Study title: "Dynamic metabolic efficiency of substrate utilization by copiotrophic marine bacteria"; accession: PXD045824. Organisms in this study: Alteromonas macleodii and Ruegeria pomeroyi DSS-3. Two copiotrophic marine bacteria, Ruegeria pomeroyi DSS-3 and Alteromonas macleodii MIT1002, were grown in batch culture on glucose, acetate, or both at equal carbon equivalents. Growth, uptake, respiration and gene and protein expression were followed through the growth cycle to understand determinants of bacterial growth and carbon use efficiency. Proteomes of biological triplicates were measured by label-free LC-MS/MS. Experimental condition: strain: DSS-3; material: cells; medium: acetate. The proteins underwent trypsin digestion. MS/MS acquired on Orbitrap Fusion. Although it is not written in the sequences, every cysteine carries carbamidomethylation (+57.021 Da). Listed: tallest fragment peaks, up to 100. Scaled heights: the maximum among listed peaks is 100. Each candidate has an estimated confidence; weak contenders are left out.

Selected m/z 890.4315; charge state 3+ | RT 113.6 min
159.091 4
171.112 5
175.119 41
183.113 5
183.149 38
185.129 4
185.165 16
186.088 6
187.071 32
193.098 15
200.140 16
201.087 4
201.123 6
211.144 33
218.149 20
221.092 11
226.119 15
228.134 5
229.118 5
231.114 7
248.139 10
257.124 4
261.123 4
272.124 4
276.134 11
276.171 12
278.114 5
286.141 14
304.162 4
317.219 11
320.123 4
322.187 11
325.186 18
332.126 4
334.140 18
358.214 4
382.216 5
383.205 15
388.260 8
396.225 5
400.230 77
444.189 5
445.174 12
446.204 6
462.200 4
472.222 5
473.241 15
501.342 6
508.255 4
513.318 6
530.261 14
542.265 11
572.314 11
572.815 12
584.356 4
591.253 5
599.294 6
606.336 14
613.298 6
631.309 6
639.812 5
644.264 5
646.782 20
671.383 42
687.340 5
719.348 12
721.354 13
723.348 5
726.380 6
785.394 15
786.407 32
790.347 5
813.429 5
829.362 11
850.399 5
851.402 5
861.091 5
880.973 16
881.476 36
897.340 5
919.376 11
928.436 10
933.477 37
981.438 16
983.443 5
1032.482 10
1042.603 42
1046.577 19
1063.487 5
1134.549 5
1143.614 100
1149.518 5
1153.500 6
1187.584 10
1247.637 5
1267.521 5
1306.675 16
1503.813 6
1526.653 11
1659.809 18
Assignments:
1143.614  y10
400.230  y3
671.383  y6
175.119  y1
933.477  y8
786.407  y7
325.186  int. PIN
1306.675  y11
383.205  y3-NH3
473.241  int. PLFD
193.098  a2
572.815  y10++ isotope
572.314  y10++
1526.653  b15
221.092  b2
1187.584  y22-H2O++
513.318  y4
631.309  int. PLFDSA
446.204  b5-H2O
396.225  int. PINA
897.340  b9
472.222  int. M[+15.9949]PIN
278.114  b3
584.356  y5
358.214  int. PLF
257.124  int. NAA
Sequences that fit: {"GYGSVGNDM[+15.9949]PINAAYPLFDSAIPQR": "90%"}
Mods: oxidation on M9
Formula: C118H177N31O38S
Theoretical neutral mass: 2668.2592 Da
Explained intensity: 40%
Cleavages seen: 12 of 24
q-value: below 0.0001
Protein: Peptide/nickel/opine uptake family ABC transporter, periplasmic substrate-binding protein (SPO2995, Q5LP55)
Neutral mass: 2668.273 Da
Further peaks fit a co-eluting peptide: QFGEFKPMLAELAVAK [z=2] - y2 218.149, b2 276.134, y3 317.219, b4 462.200, y5 501.342, y10 1042.603, y14 1503.813